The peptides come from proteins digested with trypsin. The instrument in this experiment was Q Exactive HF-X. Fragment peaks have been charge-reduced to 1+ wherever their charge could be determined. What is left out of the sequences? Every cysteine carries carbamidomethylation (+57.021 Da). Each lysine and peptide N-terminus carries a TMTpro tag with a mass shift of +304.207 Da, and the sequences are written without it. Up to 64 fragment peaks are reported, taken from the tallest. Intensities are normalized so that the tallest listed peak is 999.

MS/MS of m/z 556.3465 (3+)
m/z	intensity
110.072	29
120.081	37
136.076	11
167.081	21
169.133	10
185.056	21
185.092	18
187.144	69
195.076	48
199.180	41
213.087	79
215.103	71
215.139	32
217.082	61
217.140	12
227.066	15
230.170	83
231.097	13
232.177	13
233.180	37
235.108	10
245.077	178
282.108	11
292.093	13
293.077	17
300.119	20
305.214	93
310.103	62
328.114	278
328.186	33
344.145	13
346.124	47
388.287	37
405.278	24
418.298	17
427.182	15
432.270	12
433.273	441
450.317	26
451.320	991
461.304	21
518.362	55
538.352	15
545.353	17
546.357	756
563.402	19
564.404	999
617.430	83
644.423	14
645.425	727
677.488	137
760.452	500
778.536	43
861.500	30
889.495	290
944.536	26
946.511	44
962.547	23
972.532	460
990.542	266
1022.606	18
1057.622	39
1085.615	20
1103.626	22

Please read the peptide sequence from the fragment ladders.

Precursor m/z 556.3465 at 3+ works out to 1666.018 Da neutral mass.

Beginning at water plus a proton (19.018), read the y ions from the C-terminus:
y1 451.320: +432.302 = K(+304.21)
y2 564.404: +113.084 = L/I
y3 677.488: +113.084 = L/I
y4 778.536: +101.048 = T
y6 1022.606: +244.070 = a gap that fits D + E, or M(+15.99) + P (order open)
From the end of the y ladder to the whole peptide (MH+): 644.42 = an unassigned stretch

b series from the N-terminal end, starting value H+ (1.007):
b1 433.273: +432.266 = Q with the terminal +304.21
b2 546.357: +113.084 = L/I
b3 645.425: +99.068 = V
b4 760.452: +115.027 = D
b5 889.495: +129.043 = E
b6 990.542: +101.047 = T
b7 1103.626: +113.084 = L/I
MH+ - H2O - last b ion: 545.39 = a gap that fits K(+304.21) + L/I (order open)

Match = QLVDETLLK, mass (calc.) = 1666.016 Da. Caveat: nothing in these steps tells L from I.

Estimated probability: 99%
What each peak is:
187.144  internal-TL-CO
213.087  internal-ET-H2O
215.103  internal-VD
215.139  internal-TL
217.082  internal-DE-CO
227.066  internal-DE-H2O
231.097  internal-ET
245.077  internal-DE
305.214  tag ion
328.114  internal-DET-H2O
328.186  internal-LVD
344.145  internal-VDE
346.124  internal-DET
405.278  a1
433.273  b1
451.320  y1
518.362  a2
546.357  b2
564.404  y2
617.430  a3
645.425  b3
677.488  y3
760.452  b4
778.536  y4
861.500  a5
889.495  b5
962.547  a6
972.532  b6-H2O
990.542  b6
1022.606  y6
1085.615  b7-H2O
1103.626  b7